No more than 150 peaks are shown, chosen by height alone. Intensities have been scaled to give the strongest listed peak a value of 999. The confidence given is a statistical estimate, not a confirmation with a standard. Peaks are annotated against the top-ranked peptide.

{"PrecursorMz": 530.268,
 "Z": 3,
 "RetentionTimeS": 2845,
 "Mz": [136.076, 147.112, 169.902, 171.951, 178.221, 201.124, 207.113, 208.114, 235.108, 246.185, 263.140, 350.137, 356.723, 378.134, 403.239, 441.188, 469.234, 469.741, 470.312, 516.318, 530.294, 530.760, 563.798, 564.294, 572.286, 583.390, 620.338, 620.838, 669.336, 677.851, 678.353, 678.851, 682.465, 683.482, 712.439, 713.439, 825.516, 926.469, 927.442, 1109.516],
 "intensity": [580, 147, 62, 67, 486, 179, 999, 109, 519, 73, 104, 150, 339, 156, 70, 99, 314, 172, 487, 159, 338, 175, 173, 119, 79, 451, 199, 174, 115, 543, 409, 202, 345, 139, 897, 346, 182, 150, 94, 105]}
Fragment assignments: 147.11 y1; 246.19 y2; 926.47 y8; 563.80 y10 2+; 620.34 y11 2+; 677.85 y12 2+; 235.11 b2; 350.14 b3; 669.34 y12-NH3 2+; 207.11 a2; 201.12 int(LS); 136.08 imm Y; 208.11 a2 iso1; 620.84 y11 2+ iso1; 678.35 y12 2+ iso1; 678.85 y12 2+ iso2
Rank 1: AYDLSLSNLESQVK, carrying a sodium ion in place of a proton (+21.982 Da) at an undetermined site (40%)
Measured neutral mass: 1587.782 Da

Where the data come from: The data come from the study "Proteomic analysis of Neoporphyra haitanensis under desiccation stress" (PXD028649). Material from Pyropia haitanensis was analysed. Recorded for this sample: material: thalli; treatment: hydrated (control). Digestion protease: trypsin. Acquisition details: instrument Orbitrap Fusion Lumos, fragmentation HCD.